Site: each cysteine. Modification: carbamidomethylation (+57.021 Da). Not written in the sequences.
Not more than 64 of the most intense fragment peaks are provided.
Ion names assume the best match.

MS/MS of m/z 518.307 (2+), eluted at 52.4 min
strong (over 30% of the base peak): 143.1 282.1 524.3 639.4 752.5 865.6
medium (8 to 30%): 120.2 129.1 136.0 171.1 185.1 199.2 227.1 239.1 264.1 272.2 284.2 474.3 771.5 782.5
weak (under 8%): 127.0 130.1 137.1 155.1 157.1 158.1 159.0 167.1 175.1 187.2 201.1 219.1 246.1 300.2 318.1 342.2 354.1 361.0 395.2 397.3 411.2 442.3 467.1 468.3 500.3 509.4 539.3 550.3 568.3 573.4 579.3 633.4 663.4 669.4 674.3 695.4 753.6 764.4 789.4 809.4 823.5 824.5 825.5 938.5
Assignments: 185.1 is y1, 282.1 is y2, 411.2 is y3, 524.3 is y4, 639.4 is y5, 752.5 is y6, 865.6 is y7, 171.1 is b2, 284.2 is b3, 397.3 is b4, 167.1 is y1-18, 264.1 is y2-18, 143.1 is a2, 823.5 is a8, 753.6 is y6 M+1
Rank 1: AVLLDLEPR[+10.0083]
P(correct): 99%
Modified residues: a heavy SILAC label on R9
Intensity explained: 62%
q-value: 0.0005
Neutral mass: 1034.599 Da

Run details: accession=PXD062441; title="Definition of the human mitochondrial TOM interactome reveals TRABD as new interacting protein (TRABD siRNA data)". Species sampled: Homo sapiens. The protease here was trypsin. MS instrument: Orbitrap Ascend | fragmentation: HCD. Fragment masses are of low resolution, good to about 0.5 m/z.